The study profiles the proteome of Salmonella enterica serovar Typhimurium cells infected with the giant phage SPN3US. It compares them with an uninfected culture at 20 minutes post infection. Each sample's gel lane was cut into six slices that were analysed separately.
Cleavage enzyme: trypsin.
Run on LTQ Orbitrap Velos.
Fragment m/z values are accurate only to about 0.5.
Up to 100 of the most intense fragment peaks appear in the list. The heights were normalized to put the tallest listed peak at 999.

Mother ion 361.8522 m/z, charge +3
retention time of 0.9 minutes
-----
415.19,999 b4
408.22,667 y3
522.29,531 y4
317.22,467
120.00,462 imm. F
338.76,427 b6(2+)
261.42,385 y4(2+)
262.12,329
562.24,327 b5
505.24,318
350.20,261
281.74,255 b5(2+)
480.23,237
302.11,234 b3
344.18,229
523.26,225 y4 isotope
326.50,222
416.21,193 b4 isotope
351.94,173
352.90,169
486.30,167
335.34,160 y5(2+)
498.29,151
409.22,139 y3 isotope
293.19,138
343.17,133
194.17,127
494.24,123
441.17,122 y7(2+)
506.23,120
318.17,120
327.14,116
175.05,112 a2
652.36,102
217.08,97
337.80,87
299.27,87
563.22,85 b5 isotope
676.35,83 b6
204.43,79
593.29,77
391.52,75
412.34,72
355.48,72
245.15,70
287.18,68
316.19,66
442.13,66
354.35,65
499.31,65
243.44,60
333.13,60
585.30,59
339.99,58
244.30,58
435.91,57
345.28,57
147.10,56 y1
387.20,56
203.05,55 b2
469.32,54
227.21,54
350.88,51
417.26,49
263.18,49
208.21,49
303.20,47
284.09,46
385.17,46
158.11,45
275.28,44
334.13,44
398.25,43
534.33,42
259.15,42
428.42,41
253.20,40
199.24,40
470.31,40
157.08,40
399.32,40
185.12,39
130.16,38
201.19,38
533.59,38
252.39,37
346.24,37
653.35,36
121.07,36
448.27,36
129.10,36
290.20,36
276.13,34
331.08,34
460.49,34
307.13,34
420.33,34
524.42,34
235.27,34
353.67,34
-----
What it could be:
* SDVLFNFNK, probability 99%
Molecular formula: C50H74N12O15 | Calculated mass: 1082.5397 Da | Mass error: -4.5 ppm | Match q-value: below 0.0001 | Precursor neutral mass: 1082.535 Da | Stretches of unproven order: S1-D2, F7-N8